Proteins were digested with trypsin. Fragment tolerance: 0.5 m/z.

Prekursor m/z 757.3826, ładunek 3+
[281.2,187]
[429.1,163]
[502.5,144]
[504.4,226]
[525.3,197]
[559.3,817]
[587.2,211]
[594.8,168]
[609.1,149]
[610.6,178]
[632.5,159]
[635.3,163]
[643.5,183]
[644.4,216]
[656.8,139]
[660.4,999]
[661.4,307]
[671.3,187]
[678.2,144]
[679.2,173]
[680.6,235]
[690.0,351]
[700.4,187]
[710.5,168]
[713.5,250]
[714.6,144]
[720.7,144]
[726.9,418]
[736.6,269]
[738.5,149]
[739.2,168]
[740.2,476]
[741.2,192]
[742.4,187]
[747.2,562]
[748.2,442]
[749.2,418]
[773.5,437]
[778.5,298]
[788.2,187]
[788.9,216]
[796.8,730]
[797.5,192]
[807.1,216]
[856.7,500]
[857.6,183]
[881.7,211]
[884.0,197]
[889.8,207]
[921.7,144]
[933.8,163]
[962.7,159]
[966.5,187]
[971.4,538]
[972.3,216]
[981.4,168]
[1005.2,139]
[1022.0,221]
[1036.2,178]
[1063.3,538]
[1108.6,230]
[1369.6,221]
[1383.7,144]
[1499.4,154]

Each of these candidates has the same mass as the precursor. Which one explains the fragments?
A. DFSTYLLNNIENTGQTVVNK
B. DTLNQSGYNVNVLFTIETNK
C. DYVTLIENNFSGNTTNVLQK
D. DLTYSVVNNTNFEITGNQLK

It's D: DLTYSVVNNTNFEITGNQLK.

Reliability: very strong, 99%
Peak annotations:
y4	502.5
y5	559.3
y6	660.4
y7	773.5
y9^2	525.3
y12^2	690.0
y13^2	747.2
y14^2	796.8
y16^2	889.8
y17^2	971.4
b6	679.2
b7	778.5
b15^2	856.7
y6 M+1	661.4